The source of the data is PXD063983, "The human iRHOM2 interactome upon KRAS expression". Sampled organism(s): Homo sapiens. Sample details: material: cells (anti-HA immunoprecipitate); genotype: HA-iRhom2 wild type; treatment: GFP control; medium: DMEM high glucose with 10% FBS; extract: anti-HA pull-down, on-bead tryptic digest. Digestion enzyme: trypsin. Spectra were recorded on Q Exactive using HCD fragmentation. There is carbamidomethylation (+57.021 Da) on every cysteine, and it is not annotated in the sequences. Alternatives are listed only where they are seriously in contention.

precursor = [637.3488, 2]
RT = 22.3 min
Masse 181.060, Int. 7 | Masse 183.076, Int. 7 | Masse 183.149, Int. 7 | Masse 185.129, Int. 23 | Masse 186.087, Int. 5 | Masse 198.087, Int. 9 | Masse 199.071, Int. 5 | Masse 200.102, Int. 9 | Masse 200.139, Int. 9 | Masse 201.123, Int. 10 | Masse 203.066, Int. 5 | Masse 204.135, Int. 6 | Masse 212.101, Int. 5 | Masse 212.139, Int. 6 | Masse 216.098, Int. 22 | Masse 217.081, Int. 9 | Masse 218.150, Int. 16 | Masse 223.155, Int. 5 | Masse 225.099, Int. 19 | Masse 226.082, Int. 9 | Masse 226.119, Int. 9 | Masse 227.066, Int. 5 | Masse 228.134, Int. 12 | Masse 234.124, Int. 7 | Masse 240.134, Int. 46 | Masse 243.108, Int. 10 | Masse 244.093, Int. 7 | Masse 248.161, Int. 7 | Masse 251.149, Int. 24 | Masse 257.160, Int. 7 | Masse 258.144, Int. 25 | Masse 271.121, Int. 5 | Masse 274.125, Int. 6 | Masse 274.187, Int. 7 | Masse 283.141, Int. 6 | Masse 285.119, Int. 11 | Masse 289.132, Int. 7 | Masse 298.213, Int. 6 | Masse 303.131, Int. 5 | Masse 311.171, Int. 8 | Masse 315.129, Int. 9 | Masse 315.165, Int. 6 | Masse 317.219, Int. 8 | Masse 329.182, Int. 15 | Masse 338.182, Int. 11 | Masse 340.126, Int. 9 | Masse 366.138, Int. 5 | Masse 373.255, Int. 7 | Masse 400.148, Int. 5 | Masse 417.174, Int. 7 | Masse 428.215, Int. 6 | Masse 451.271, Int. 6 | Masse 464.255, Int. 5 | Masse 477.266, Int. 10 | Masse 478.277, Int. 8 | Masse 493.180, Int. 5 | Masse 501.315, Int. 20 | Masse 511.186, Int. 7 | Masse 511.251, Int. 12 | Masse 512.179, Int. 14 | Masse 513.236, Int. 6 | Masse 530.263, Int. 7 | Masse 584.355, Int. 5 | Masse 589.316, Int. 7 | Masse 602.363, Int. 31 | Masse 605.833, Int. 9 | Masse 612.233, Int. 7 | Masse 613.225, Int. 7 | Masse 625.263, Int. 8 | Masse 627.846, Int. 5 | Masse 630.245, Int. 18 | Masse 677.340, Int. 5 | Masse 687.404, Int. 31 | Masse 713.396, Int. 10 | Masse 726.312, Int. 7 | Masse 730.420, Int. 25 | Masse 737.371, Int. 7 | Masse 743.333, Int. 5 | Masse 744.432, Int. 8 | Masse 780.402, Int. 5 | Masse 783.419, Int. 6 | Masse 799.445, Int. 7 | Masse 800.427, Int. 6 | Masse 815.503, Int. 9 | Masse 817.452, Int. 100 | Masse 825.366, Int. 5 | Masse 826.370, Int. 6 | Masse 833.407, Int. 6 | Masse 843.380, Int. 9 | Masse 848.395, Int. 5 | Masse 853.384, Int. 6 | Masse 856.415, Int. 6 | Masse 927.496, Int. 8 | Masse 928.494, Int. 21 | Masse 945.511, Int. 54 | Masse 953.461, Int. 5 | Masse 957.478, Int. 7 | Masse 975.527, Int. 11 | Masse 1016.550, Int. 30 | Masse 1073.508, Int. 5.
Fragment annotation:
- int GAV, 228.134
- b3-H2O, 240.134
- y2-NH3, 257.160
- b3, 258.144
- y2, 274.187
- b4-H2O, 311.171
- b4, 329.182
- y3, 373.255
- y9-H2O++, 464.255
- y5, 501.315
- y6-H2O, 584.355
- y6, 602.363
- y7-NH3, 713.396
- y7, 730.420
- y8-H2O, 799.445
- y8-NH3, 800.427
- y8, 817.452
- y9-H2O, 927.496
- y9, 945.511
- y10, 1016.550
Suggested sequence: GSLAQSQTGAVVR
Assignment confidence: very high, 99%
Calculated monoisotopic mass: 1272.6786 Da
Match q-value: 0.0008
From protein: Lysyl endopeptidase (Q7M135)
Specificity: one end was not made by the enzyme